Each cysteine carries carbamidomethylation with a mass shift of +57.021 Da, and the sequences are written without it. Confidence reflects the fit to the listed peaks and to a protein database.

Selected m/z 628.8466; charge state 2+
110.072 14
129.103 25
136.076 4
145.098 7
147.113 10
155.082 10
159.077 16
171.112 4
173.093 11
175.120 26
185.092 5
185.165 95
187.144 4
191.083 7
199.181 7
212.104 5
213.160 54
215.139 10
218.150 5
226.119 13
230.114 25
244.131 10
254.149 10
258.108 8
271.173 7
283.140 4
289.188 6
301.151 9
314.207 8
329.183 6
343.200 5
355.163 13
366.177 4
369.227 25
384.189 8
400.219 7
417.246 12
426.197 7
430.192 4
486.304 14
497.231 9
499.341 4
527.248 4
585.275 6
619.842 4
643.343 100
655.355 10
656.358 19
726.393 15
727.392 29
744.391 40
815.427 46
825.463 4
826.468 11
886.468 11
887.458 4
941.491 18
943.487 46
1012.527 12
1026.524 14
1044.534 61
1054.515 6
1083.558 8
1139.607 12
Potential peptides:
* VLTGAATPEQAAK - firm
Formula: C54H93N15O19; Share of listed intensity explained: 70%; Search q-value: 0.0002; Protein: Multiple sugar-binding protein (msmE3, A0ABY3Z7Q2); Location: 396-408; Neutral mass: 1255.679 Da; Residues whose order the peaks leave open: V1-L2, P8-E9
Matched peaks: 147.113: y1; 218.150: y2; 289.188: y3; 417.246: y4; 643.343: y6; 744.391: y7; 815.427: y8; 886.468: y9; 943.487: y10; 1044.534: y11; 213.160: b2; 314.207: b3; 129.103: y1-H2O; 400.219: y4-NH3; 1026.524: y11-H2O; 1139.607: y12-H2O; 185.165: a2; 619.842: p-H2O²⁺; 145.098: internal AT-CO; 155.082: internal AT-H2O; 159.077: internal TG; 173.093: internal AT; 187.144: internal LT-CO; 212.104: internal TGA-H2O; 215.139: internal LT; 226.119: internal AAT-H2O; 230.114: internal TGA; 244.131: internal AAT; 258.108: internal EQ; 301.151: internal TGAA; 343.200: internal LTGA; 355.163: internal PEQ; 426.197: internal PEQA

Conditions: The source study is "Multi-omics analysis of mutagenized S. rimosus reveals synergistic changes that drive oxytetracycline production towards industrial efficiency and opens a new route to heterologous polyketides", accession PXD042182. The sample was sourced from Streptomyces rimosus subsp. rimosus. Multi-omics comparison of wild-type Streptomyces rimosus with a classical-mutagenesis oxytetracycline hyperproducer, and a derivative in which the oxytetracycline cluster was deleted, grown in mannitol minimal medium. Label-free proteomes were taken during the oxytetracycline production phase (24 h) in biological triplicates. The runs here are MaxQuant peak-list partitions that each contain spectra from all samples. Experimental condition: material: cells. Cleaved with trypsin. Run on Q Exactive HF. The software merged each recognised isotope cluster into one peak at charge 1.